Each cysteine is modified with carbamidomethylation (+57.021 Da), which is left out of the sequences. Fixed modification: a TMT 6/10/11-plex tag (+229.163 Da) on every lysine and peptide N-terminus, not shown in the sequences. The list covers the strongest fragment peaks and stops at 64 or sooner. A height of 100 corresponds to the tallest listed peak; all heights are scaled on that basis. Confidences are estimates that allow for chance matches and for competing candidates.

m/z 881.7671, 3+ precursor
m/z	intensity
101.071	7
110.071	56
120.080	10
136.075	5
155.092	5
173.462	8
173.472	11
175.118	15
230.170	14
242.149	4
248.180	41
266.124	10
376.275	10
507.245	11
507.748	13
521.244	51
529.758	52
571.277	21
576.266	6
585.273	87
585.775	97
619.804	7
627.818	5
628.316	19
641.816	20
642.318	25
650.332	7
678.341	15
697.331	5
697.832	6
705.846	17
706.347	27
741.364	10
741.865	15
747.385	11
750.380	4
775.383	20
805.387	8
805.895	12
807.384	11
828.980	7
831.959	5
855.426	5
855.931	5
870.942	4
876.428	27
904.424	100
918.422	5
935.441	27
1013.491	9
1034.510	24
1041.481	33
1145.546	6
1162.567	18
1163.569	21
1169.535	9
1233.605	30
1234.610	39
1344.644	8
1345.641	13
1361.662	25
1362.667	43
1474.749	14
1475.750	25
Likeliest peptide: Q[Ammonia-loss]TEGFEHQIQAQVQEMQMIR
Confidence: 70%
Precursor neutral mass: 2642.279 Da
Peak annotations: {"101.07": "Q immonium", "110.07": "H immonium", "120.08": "F immonium", "175.12": "y1", "230.17": "intact tag", "242.15": "internal QI", "266.12": "internal HQ", "521.24": "b7++", "576.27": "b8-H2O++", "585.27": "b8++", "585.78": "b8++ iso1", "628.32": "b4", "641.82": "b9++", "642.32": "b9++ iso1", "678.34": "y5", "697.33": "b10-NH3++", "697.83": "b10-NH3++ iso1", "705.85": "b10++", "706.35": "b10++ iso1", "741.36": "b11++", "741.87": "b11++ iso1", "747.39": "a5", "775.38": "b5", "805.39": "b12++", "805.90": "b12++ iso1", "807.38": "y6", "876.43": "a6", "904.42": "b6", "918.42": "y7-NH3", "935.44": "y7", "1013.49": "a7", "1034.51": "y8", "1041.48": "b7", "1145.55": "y9-NH3", "1162.57": "y9", "1163.57": "y9 iso1", "1169.54": "b8", "1233.61": "y10", "1234.61": "y10 iso1", "1344.64": "y11-NH3", "1345.64": "y11-NH3 iso1", "1361.66": "y11", "1474.75": "y12", "1475.75": "y12 iso1"}

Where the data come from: Organism: Thermochaetoides thermophila. Sample conditions: strain: CGMCC 3.17990; material: mycelium; medium: CCM medium; time: 3 days growth; temperature: 30, 50 and 55 °C mixed in one TMT set; fraction: 3. Digestion enzyme: trypsin. Tandem mass spectra were obtained on Q Exactive Plus by means of HCD fragmentation.